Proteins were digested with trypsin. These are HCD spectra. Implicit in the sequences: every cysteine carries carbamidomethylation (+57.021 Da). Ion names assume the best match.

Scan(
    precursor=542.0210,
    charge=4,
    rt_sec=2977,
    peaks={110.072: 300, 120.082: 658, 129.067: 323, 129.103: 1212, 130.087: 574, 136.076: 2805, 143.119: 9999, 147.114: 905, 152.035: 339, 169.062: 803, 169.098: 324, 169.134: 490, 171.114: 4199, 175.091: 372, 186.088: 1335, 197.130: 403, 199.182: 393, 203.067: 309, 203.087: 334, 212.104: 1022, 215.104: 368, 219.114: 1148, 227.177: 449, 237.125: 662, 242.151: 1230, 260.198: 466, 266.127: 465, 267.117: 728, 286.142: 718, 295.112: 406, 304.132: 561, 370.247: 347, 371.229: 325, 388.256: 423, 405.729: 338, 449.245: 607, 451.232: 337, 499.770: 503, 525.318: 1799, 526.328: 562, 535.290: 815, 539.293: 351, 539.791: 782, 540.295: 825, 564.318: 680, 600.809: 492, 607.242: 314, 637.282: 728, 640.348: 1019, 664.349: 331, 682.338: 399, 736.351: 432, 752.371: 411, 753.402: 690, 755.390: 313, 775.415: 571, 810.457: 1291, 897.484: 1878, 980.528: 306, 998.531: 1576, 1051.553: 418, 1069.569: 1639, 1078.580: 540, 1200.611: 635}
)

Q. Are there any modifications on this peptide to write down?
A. No.

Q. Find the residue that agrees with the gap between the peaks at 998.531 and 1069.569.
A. The two peaks differ by 71.038; this matches alanine (A), residue mass 71.037.

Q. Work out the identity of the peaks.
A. y1 147.11, y2 260.20, y3 388.26, y4 525.32, y5 640.35, y7 810.46, y7++ 405.73, y8 897.48, y8++ 449.25, y9 998.53, y9++ 499.77, y10 1069.57, y10++ 535.29, y11 1200.61, y11++ 600.81, y12++ 682.34, b2 171.11, b3 242.15, y1-H2O 129.10, y1-NH3 130.09, y3-H2O 370.25, y3-NH3 371.23, y9-H2O 980.53, y10-H2O 1051.55, y14-H2O++ 752.37, a2 143.12, int. MA-CO 175.09, int. DS 203.07, int. MA 203.09, int. VD 215.10, int. HQ 266.13, int. YM-CO 267.12, int. AVD 286.14, int. YM 295.11, int. MAT 304.13, H immonium 110.07, Y immonium 136.08

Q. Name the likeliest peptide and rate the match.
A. AVAVDSTGTYMATSGLDHQLK - almost certain, 99%

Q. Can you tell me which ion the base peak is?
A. That's a2 at m/z 143.119, in other words the first 2 residues (AV), charge 1+, minus CO.

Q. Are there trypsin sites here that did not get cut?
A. No, none.

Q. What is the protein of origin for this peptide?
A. WD repeat-containing protein 46 (WDR46, O15213), residues 364 to 384.

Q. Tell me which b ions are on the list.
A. b2 and b3.